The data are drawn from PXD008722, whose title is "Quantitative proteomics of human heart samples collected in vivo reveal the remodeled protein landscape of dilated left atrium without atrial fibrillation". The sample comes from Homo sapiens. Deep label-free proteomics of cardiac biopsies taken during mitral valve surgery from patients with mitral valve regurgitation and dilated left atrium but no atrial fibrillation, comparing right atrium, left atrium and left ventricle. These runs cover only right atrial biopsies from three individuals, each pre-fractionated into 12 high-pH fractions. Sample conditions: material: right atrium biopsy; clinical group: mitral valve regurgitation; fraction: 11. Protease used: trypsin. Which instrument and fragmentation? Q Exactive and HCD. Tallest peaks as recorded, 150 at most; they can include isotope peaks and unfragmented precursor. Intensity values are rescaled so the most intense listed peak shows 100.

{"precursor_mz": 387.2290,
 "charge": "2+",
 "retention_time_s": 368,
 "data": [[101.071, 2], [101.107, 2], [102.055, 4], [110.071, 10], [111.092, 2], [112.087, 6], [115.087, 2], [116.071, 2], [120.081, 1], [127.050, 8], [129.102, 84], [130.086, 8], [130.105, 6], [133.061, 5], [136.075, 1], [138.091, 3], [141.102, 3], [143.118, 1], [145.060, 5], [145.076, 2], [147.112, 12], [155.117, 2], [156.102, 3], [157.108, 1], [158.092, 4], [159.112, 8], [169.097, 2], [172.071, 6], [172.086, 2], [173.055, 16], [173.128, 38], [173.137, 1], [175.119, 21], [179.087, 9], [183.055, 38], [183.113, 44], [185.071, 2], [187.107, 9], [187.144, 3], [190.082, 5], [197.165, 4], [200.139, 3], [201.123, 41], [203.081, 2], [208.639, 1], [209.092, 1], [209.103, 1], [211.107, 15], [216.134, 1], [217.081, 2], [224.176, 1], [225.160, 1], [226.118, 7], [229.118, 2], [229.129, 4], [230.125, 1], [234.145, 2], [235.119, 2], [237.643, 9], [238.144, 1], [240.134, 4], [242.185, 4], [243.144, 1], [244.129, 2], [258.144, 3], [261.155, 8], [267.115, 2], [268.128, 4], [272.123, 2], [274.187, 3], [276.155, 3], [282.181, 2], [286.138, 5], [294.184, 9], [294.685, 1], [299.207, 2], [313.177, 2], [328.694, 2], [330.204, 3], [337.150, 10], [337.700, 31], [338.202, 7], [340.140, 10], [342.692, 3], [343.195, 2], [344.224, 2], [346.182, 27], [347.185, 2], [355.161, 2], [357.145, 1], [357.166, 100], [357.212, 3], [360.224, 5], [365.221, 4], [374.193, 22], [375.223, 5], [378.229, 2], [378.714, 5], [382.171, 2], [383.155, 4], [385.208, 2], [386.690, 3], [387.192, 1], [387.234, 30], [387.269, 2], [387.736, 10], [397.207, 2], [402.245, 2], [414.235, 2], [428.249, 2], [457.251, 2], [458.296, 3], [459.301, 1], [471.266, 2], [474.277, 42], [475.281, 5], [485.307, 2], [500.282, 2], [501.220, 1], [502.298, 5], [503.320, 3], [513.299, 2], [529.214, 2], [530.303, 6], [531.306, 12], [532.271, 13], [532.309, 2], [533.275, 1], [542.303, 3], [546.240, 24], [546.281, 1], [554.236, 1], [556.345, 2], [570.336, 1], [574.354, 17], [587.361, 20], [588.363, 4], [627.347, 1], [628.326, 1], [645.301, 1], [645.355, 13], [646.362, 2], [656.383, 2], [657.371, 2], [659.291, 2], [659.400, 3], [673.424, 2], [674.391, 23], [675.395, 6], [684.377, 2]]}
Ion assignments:
* 101.107 = a1
* 129.102 = y1-H2O
* 130.086 = y1-NH3
* 130.105 = y1-H2O iso1
* 147.112 = y1
* 224.176 = b2-H2O
* 225.160 = b2-NH3
* 242.185 = b2
* 243.144 = y2-H2O
* 244.129 = y2-NH3
* 261.155 = y2
* 282.181 = b3-NH3
* 299.207 = b3
* 360.224 = y3
* 378.714 = precursor-NH3++
* 397.207 = b4-NH3
* 414.235 = b4
* 485.307 = a5
* 513.299 = b5
* 532.271 = y5
* 533.275 = y5 iso1
* 627.347 = b6
* 628.326 = y6-NH3
* 645.355 = y6
* 646.362 = y6 iso1
Interpretation: KLGDVNK - 0.90
Modifications: none
Formula: C33H60N10O11
Calculated mass: 772.4443 Da
Precursor mass error: -1.1 ppm
Share of listed intensity explained: 17%
Bonds covered: 6 of 6
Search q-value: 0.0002
Organism: Homo sapiens
Order not fixed by the main ion series: none